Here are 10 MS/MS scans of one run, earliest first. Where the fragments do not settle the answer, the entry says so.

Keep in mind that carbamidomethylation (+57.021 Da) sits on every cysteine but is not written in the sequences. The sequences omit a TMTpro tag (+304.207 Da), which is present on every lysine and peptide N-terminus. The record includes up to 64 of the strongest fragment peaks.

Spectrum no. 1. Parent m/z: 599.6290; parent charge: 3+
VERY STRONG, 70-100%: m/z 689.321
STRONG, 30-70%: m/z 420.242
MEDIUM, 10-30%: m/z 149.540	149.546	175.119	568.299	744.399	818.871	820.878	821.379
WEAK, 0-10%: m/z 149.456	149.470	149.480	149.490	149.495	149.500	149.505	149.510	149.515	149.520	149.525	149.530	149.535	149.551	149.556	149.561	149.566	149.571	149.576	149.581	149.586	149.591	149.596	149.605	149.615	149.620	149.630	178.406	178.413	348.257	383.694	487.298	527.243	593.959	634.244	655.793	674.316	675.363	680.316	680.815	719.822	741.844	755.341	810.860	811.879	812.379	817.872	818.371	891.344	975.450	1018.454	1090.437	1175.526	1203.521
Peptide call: DPSASPGDAGEQAIR and a sodium ion in place of a proton (+21.982 Da), position not fixed by the fragments
Estimated probability: 40%
Runners-up: something else 60%
Fragment annotation: [(175.119, "y1"), (420.242, "b1"), (487.298, "y4"), (675.363, "b4"), (680.316, "y14-H2O^2"), (680.815, "y14-NH3^2"), (689.321, "y14^2"), (744.399, "y7"), (1018.454, "y10-NH3")]

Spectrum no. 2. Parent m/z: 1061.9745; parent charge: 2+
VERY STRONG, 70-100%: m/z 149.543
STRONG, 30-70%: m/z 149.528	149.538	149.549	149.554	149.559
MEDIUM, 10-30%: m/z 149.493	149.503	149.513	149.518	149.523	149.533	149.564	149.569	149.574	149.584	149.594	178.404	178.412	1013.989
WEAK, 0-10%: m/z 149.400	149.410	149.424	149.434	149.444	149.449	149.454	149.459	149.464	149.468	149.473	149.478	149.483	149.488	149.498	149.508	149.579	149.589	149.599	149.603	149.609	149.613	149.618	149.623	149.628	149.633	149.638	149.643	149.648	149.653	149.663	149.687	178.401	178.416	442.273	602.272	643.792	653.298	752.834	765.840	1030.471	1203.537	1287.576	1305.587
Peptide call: HTQENCETWGVNGETG
Estimated probability: 55%
Runners-up: something else 45%
Fragment annotation: [(442.273, "b1"), (643.792, "b8-H2O^2"), (765.840, "b10-NH3^2"), (1203.537, "b7"), (1287.576, "b8-NH3")]

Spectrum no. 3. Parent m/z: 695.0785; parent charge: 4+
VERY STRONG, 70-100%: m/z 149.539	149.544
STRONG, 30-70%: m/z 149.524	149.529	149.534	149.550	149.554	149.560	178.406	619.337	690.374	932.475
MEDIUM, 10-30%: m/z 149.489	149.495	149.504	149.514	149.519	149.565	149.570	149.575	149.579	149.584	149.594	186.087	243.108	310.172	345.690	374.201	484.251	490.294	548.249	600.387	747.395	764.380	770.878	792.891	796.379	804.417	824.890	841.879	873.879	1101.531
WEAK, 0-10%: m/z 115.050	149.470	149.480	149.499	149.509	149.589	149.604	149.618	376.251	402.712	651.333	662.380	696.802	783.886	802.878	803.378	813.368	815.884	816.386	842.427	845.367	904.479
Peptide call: ANEAGGQVGPEAPRPPETS[Phospho]PEM[Oxidation]R
Estimated probability: 90%
Runners-up: ANEAGGQVGPEAPRPPET[Phospho]SPEM[Oxidation]R 5%
These differ only in where the modification sits.
Modified residues: phosphorylation on S19 and oxidation on M22; Elemental formula: C106[13C]7H183N32[15N]2O43PS; Cleavages seen: 11 of 22; Order not fixed by the main ion series: P10-A12, P13-S19, P20-R23
Fragment annotation (top candidate): [(186.087, "int. AGG"), (243.108, "int. GGQ"), (376.251, "b1"), (484.251, "y4-CH4SO"), (490.294, "b2"), (548.249, "y4"), (619.337, "b3"), (662.380, "a4"), (690.374, "b4"), (696.802, "y11^2"), (747.395, "b5"), (796.379, "y14-H3PO4^2"), (804.417, "b6"), (813.368, "y14-CH4SO^2"), (824.890, "y15-H3PO4^2"), (841.879, "y15-CH4SO^2"), (845.367, "y14^2"), (873.879, "y15^2"), (904.479, "a7"), (932.475, "b7")]

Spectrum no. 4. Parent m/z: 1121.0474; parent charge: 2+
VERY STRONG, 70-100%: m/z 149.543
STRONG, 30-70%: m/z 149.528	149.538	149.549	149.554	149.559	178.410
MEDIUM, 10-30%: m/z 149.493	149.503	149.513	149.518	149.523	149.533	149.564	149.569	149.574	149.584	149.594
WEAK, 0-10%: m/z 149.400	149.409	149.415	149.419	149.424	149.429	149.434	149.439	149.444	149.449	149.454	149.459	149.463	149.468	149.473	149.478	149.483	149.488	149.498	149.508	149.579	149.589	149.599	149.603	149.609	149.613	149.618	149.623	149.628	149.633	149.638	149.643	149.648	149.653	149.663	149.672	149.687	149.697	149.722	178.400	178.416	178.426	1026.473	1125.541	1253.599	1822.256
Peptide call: SEEM[Oxidation]QTVQQEQLLQET
Estimated probability: 30%
Runners-up: something else 70%
Fragment annotation: [(1026.473, "b6"), (1125.541, "b7"), (1253.599, "b8")]

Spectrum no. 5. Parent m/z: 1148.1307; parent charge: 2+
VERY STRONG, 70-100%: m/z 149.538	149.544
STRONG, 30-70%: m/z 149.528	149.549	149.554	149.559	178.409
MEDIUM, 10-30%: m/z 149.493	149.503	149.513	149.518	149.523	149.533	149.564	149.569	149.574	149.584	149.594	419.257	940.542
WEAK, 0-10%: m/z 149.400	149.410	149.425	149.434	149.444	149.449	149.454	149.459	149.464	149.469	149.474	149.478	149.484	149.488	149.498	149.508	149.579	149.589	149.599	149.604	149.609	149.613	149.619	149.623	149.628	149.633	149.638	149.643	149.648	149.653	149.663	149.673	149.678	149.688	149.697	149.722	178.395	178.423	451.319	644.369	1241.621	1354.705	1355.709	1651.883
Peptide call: NPQPSHFELPTYQK at M+1
Estimated probability: 30%
Runners-up: something else 70%
Fragment annotation: [(419.257, "b1"), (451.319, "y1"), (644.369, "b3"), (940.542, "y5"), (1241.621, "b8"), (1354.705, "b9"), (1355.709, "b9 M+1")]

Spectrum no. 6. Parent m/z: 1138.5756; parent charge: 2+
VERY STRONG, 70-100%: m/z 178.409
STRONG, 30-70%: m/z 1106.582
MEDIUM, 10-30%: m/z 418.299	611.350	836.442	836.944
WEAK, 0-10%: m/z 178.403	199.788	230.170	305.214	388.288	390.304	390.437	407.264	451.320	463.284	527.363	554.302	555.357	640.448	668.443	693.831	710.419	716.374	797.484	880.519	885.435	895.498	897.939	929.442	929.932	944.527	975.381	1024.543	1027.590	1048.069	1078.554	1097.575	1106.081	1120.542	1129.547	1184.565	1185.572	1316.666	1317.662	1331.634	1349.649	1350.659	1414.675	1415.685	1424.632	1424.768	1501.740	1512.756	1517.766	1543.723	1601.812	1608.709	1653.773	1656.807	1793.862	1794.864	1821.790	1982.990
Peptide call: LHLEM[Oxidation]FCEGQVCK at M+1
Estimated probability: 90%
Modified residues: oxidation on M5; Elemental formula: C86[13C]14H161N21[15N]4O28S3; Cleavages seen: 11 of 12; Order not fixed by the main ion series: G9-Q10
Fragment annotation: [(305.214, "cleaved tag"), (390.304, "a1"), (418.299, "b1"), (451.320, "y1"), (527.363, "a2"), (555.357, "b2"), (611.350, "y2"), (640.448, "a3"), (668.443, "b3"), (710.419, "y3"), (797.484, "b4"), (880.519, "b5-CH4SO"), (895.498, "y5"), (929.442, "y12^2"), (944.527, "b5"), (1024.543, "y6"), (1027.590, "b6-CH4SO"), (1106.081, "precursor-CH4SO^2"), (1106.582, "precursor-CH4SO^2 M+1"), (1184.565, "y7"), (1185.572, "y7 M+1"), (1316.666, "b8-CH4SO"), (1317.662, "b8-CH4SO M+1"), (1331.634, "y8"), (1414.675, "y9-CH4SO"), (1415.685, "y9-CH4SO M+1"), (1501.740, "b10-CH4SO"), (1543.723, "y10-CH4SO"), (1656.807, "y11-CH4SO"), (1793.862, "y12-CH4SO"), (1794.864, "y12-CH4SO M+1")]

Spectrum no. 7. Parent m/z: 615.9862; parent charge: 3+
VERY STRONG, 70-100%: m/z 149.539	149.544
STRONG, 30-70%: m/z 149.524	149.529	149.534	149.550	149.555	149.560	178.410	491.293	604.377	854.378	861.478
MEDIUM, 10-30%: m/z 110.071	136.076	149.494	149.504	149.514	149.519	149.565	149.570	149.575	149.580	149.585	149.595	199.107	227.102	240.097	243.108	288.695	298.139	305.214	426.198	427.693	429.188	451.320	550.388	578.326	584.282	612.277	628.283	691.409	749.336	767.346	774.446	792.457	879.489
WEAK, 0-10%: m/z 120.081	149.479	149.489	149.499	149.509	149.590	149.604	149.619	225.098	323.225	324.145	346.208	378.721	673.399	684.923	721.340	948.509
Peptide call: WLSTSIPEAQWHS
Estimated probability: 99%
Modified residues: only the fixed ones; Elemental formula: C79[13C]7H125N19[15N]2O24; Cleavages seen: 9 of 12; Order not fixed by the main ion series: P7-E8, A9-Q10, H12-S13
Fragment annotation: [(110.071, "immonium H"), (225.098, "y2-H2O"), (243.108, "y2"), (298.139, "int. PEA"), (305.214, "cleaved tag"), (426.198, "int. PEAQ"), (427.693, "y7^2"), (429.188, "y3"), (491.293, "b1"), (604.377, "b2"), (612.277, "int. PEAQW"), (628.283, "y5"), (673.399, "b3-H2O"), (691.409, "b3"), (749.336, "int. PEAQWH"), (774.446, "b4-H2O"), (792.457, "b4"), (854.378, "y7"), (861.478, "b5-H2O"), (879.489, "b5")]

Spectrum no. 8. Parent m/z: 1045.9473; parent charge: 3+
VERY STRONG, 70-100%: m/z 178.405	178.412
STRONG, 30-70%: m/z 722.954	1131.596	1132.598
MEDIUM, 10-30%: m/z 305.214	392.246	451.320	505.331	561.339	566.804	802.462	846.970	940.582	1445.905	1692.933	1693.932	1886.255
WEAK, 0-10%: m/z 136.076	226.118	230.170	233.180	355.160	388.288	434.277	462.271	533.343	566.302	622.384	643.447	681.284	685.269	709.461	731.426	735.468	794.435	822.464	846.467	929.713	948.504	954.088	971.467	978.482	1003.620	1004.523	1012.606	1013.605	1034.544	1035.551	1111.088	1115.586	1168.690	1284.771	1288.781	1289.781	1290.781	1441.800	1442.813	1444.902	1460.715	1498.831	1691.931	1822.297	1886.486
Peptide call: SLPEAPLKPPGPLVPPDQQDK
Estimated probability: 99%
Modified residues: only the fixed ones; Elemental formula: C125[13C]21H238N28[15N]6O40; Cleavages seen: 10 of 20; Order not fixed by the main ion series: P3-E4, P6-L7, P9-V14, P16-D17, Q18-D20
Fragment annotation: [(305.214, "cleaved tag"), (392.246, "b1"), (451.320, "y1"), (462.271, "int. PPGPL"), (505.331, "b2"), (561.339, "int. PPGPLV"), (566.302, "y7^2"), (566.804, "y7^2 M+1"), (643.447, "int. PLK"), (681.284, "int. PPDQQD"), (722.954, "b8^2"), (731.426, "b4"), (802.462, "b5"), (822.464, "y4"), (846.467, "y13^2"), (940.582, "int. PEAPLK"), (1012.606, "b7"), (1013.605, "b7 M+1"), (1034.544, "y6"), (1035.551, "y6 M+1"), (1131.596, "y7"), (1132.598, "y7 M+1"), (1444.902, "b8"), (1691.931, "y13"), (1692.933, "y13 M+1"), (1693.932, "y13 M+2")]

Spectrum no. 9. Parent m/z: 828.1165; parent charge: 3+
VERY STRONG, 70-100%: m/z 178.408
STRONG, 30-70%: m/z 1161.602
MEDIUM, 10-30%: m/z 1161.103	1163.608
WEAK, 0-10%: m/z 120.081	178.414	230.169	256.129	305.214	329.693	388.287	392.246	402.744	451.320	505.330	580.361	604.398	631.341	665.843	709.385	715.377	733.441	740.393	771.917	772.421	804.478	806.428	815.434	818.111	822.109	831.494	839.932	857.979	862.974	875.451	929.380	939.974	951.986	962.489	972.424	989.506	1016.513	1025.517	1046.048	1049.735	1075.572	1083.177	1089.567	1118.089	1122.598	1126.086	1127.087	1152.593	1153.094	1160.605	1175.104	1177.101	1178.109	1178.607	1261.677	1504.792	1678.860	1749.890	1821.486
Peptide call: unknown

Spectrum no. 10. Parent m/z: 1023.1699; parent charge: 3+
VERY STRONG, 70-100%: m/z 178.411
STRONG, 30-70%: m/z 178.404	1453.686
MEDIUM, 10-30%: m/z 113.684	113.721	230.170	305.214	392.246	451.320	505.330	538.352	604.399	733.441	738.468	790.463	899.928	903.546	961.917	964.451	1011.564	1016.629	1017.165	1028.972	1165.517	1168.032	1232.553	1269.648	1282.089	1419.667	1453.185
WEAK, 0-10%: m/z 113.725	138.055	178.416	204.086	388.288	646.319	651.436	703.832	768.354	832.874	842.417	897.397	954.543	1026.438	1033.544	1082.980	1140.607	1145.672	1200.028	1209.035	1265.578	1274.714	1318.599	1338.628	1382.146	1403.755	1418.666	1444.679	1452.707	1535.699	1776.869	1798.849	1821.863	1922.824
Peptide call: SIVEGIIEEEEEDEEGSESISK plus a sodium ion in place of a proton (+21.982 Da), site not determined
Estimated probability: 90%
Fragment annotation: [(305.214, "cleaved tag"), (392.246, "b1"), (451.320, "y1"), (505.330, "b2"), (538.352, "y2"), (604.399, "b3"), (646.319, "y9^2"), (651.436, "y3"), (703.832, "y10^2"), (733.441, "b4"), (738.468, "y4"), (768.354, "y11^2"), (790.463, "b5"), (832.874, "y12^2"), (897.397, "y13^2"), (903.546, "b6"), (954.543, "y6"), (961.917, "y14^2"), (1011.564, "y7"), (1016.629, "b7"), (1017.165, "precursor-H2O^3"), (1026.438, "y15^2"), (1082.980, "y16^2"), (1140.607, "y8"), (1145.672, "b8"), (1168.032, "y18^2"), (1232.553, "y19^2"), (1274.714, "b9"), (1282.089, "y20^2"), (1338.628, "y21^2"), (1403.755, "b10"), (1535.699, "y11"), (1776.869, "b13"), (1922.824, "y14")]

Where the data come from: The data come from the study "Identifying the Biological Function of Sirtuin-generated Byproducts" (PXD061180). The material is from Homo sapiens. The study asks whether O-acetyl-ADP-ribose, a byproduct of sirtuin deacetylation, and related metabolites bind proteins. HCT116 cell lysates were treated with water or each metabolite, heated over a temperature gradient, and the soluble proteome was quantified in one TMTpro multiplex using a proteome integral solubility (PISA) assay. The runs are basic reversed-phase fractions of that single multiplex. The proteins underwent trypsin digestion. Tandem mass spectra were obtained on Orbitrap Fusion Lumos by means of HCD fragmentation.